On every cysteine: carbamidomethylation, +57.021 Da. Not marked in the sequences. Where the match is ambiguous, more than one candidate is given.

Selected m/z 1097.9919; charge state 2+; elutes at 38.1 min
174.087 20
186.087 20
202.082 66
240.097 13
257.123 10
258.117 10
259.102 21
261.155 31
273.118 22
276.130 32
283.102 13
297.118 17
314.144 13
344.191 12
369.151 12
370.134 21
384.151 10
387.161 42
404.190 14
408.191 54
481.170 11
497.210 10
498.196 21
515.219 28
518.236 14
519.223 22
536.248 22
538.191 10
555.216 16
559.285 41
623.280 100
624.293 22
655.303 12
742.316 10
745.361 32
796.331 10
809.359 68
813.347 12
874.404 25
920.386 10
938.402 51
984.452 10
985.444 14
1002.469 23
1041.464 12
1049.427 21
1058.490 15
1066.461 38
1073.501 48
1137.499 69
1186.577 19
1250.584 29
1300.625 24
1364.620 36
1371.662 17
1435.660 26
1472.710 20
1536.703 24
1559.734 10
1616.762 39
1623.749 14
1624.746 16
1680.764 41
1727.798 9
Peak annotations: 261.155 is y(2) | 408.191 is y(3) | 536.248 is y(4) | 623.280 is y(5) | 809.359 is y(6) | 938.402 is y(7) | 1066.461 is y(8) | 1137.499 is y(9) | 1250.584 is y(10) | 1364.620 is y(11) | 1435.660 is y(12) | 1536.703 is y(13) | 1623.749 is y(14) | 1680.764 is y(15) | 202.082 is b(2) | 259.102 is b(3) | 387.161 is b(4) | 515.219 is b(5) | 1058.490 is b(11) | 344.191 is y(3)-CH4SO | 518.236 is y(4)-H2O | 519.223 is y(4)-NH3 | 559.285 is y(5)-CH4SO | 745.361 is y(6)-CH4SO | 874.404 is y(7)-CH4SO | 920.386 is y(7)-H2O | 1002.469 is y(8)-CH4SO | 1049.427 is y(8)-NH3 | 1073.501 is y(9)-CH4SO | 1186.577 is y(10)-CH4SO | 1300.625 is y(11)-CH4SO | 1371.662 is y(12)-CH4SO | 1472.710 is y(13)-CH4SO | 1559.734 is y(14)-CH4SO | 1616.762 is y(15)-CH4SO | 369.151 is b(4)-H2O | 370.134 is b(4)-NH3 | 497.210 is b(5)-H2O | 498.196 is b(5)-NH3 | 555.216 is b(6)-NH3 | 742.316 is b(8)-H2O | 813.347 is b(9)-H2O | 1041.464 is b(11)-NH3 | 174.087 is a(2) | 186.087 is internal GQ | 257.123 is internal QQ | 273.118 is internal SGQ | 314.144 is internal GQQ | 1624.746 is y(14) 13C
Shortlist:
1. NSGQQGSTANLAQEWSQM[+15.9949]NK | high
Mods: oxidation on M18
Chemical formula: C88H139N29O35S
Theoretical neutral mass: 2193.9709 Da
Error: -0.8 ppm
Share of listed intensity explained: 87%
Bond coverage: 17 of 19
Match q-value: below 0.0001
From protein: Uncharacterized protein (PHATR_46710, B5Y3J4)
Location: 247-266
Observed mass: 2193.969 Da
Order not fixed by the main ion series: N1-S2, N19-K20

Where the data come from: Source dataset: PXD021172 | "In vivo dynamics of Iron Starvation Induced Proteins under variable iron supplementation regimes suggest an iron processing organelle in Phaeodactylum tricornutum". Species sampled: Phaeodactylum tricornutum. Conditions of this sample: material: cells. The sample was digested using trypsin. Acquisition was done on Q Exactive Plus.